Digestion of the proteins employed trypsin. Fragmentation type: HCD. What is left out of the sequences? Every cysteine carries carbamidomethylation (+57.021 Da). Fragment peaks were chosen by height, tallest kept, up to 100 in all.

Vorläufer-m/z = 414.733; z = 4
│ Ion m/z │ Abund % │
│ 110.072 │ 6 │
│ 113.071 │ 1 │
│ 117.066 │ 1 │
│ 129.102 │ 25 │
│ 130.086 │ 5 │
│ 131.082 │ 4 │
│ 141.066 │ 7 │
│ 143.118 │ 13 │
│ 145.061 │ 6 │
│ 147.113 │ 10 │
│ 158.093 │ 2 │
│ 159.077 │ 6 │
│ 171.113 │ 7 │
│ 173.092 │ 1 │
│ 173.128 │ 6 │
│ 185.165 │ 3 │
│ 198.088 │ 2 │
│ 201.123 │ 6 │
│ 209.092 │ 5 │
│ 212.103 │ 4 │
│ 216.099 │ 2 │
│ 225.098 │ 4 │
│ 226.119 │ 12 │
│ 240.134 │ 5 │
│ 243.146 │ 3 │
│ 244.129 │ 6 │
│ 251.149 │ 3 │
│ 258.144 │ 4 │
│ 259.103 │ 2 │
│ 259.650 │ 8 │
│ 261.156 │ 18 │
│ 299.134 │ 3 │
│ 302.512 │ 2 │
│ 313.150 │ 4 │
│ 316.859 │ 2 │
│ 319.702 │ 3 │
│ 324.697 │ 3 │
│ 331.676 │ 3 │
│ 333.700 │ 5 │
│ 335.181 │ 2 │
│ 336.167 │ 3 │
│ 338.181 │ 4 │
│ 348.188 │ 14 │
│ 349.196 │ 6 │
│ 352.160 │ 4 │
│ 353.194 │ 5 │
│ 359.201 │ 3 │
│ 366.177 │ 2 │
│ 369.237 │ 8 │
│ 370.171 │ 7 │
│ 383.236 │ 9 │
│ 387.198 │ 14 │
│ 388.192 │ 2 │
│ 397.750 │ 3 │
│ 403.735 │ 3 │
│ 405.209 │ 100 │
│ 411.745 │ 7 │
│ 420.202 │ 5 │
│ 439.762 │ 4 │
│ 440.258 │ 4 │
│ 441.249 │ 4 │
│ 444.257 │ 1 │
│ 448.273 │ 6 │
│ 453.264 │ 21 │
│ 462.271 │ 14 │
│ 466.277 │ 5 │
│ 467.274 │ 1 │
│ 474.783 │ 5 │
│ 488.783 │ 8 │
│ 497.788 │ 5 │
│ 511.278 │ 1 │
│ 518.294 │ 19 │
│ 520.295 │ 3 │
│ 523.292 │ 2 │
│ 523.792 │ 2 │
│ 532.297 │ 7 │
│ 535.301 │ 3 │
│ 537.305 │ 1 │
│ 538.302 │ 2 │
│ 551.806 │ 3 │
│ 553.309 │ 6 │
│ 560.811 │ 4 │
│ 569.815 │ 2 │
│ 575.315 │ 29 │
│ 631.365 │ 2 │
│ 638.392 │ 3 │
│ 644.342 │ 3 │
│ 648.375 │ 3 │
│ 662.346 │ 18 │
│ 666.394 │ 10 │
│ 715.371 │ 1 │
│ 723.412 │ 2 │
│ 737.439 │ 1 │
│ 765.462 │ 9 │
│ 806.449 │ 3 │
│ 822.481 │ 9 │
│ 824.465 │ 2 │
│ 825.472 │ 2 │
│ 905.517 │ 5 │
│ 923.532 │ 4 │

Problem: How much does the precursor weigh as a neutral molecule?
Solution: 1654.903 Da; that is (m/z − 1.00728) times 4.

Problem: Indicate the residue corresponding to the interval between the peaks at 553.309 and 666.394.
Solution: The gap equals 113.085 and corresponds to leucine or isoleucine (L/I), which has a residue mass of 113.084.

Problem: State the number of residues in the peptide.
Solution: Its length is 17 residues.

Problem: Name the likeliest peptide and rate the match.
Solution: KSHLSLVGTASGLGSNK (confident, 99%)

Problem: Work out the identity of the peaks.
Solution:
immonium H 110.072
internal-SG-CO 117.066
y1-H2O 129.102
y1-NH3 130.086
y2²⁺ 131.082
internal-GT-H2O 141.066
internal-GL-CO 143.118
internal-SG 145.061
y1 147.113
internal-GT 159.077
internal-GL 171.113
internal-TA 173.092
internal-LS-CO 173.128
internal-ASG-H2O 198.088
internal-LS 201.123
internal-ASG 216.099
internal-SH 225.098
internal-VGT-H2O 240.134
y2-H2O 243.146
y2-NH3 244.129
internal-HL 251.149
internal-VGT 258.144
internal-GSN 259.103
y5²⁺ 259.650
y2 261.156
b6-H2O²⁺ 324.697
y7²⁺ 331.676
b6²⁺ 333.700
b3-H2O 335.181
b3-NH3 336.167
internal-SHL 338.181
y3 348.188
b3 353.194
b7²⁺ 383.236
y4-H2O 387.198
y4 405.209
b8²⁺ 411.745
b9-H2O²⁺ 453.264
b9²⁺ 462.271
b4 466.277
b10-H2O²⁺ 488.783
b10²⁺ 497.788
y5 518.294
b11-H2O²⁺ 532.297
b5-H2O 535.301
b5 553.309
b12-H2O²⁺ 560.811
b12²⁺ 569.815
y6 575.315
y7-H2O 644.342
y7 662.346
b6 666.394
y8-H2O 715.371
b7 765.462
b8 822.481
b9-H2O 905.517
b9 923.532

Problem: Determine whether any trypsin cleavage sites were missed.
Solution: 1, on the C-terminal side of K1.